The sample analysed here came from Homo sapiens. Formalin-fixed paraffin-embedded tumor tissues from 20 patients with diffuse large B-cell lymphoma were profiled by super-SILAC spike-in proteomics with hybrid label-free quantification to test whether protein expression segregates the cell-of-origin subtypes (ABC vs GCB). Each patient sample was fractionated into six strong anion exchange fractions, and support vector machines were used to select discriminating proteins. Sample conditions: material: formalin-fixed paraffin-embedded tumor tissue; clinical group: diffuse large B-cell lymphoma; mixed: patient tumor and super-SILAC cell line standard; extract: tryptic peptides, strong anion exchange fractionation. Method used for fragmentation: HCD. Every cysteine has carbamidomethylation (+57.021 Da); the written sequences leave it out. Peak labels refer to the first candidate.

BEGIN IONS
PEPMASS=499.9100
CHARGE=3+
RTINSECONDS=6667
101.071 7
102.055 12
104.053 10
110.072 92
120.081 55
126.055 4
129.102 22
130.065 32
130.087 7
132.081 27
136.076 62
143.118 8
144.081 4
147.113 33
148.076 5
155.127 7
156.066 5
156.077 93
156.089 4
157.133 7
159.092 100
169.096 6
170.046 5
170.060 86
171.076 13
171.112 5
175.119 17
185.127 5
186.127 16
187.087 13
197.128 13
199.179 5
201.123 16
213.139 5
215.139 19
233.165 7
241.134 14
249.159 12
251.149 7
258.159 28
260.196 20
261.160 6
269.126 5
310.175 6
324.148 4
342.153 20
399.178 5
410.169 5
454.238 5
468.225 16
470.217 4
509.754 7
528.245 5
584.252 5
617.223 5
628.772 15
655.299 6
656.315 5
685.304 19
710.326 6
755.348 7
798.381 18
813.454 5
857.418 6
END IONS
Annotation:
- 110.072: Imm-H
- 136.076: Imm-Y
- 156.077: y1
- 159.092: Imm-W
- 197.128: int LT-H2O
- 215.139: int LT
- 251.149: int HL
- 258.159: a2
- 324.148: y2-H2O
- 342.153: y2
- 399.178: y3
- 468.225: y8 2+
- 470.217: y4
- 584.252: y5
- 656.315: y11 2+
- 685.304: y6
- 798.381: y7
Candidate peptides:
* WVNYHLTNAGWH 90%
Calculated mass: 1496.6949 Da | Error: +8.8 ppm | Share of listed intensity explained: 47% | Bonds covered: 9 of 11 | Protein match: Plastin-1 (PLS1, Q14651) | Neutral mass: 1496.708 Da | Order taken from the database: V2-Y4